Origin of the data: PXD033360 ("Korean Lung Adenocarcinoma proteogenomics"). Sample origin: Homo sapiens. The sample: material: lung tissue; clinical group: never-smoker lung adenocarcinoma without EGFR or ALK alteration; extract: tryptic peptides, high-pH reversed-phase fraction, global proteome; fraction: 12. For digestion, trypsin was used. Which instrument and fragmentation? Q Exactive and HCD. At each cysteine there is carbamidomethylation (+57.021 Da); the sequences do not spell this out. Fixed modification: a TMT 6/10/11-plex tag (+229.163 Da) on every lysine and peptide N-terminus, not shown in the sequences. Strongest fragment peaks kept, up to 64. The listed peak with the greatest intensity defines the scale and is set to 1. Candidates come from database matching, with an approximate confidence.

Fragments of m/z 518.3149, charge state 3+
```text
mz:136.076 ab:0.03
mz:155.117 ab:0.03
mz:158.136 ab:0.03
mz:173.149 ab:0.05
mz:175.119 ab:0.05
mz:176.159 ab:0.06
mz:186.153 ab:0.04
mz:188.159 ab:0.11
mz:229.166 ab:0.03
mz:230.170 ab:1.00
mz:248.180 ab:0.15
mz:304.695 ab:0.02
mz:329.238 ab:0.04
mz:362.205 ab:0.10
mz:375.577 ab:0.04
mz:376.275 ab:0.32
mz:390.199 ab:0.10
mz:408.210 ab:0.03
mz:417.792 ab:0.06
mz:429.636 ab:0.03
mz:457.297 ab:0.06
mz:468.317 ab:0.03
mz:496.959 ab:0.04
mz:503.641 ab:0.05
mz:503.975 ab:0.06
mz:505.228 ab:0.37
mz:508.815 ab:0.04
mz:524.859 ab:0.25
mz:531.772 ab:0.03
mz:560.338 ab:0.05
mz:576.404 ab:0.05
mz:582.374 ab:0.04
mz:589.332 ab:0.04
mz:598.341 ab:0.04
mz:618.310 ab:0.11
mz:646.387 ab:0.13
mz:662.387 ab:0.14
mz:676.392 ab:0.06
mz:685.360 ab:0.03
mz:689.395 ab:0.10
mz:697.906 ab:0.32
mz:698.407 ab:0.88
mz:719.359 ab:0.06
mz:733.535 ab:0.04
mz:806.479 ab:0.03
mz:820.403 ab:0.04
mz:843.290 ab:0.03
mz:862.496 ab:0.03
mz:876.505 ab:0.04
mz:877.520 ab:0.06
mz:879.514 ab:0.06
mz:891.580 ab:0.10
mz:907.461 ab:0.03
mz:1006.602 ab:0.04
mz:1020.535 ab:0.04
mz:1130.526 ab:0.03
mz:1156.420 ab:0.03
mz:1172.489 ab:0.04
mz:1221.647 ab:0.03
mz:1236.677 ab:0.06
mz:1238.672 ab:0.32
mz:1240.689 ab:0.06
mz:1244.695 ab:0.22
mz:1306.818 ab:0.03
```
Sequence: CDLTTKK
Estimated confidence: 99%
PTMs: only the fixed ones
Molecular formula: C59[13C]12H124N13[15N]3O19S
Theoretical neutral mass: 1551.9263 Da
Cleavages seen: 6 of 6
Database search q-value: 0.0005
From protein: Ras-related protein Rab-1A (RAB1A, P62820)
Protein's organism: Homo sapiens
Peak annotations:
376.28  y1
733.54  y2
417.79  y3^2
468.32  y4^2
524.86  y5^2
582.37  y6^2
390.20  b1
505.23  b2
618.31  b3
719.36  b4
820.40  b5
589.33  b6^2
362.21  a1
230.17  intact tag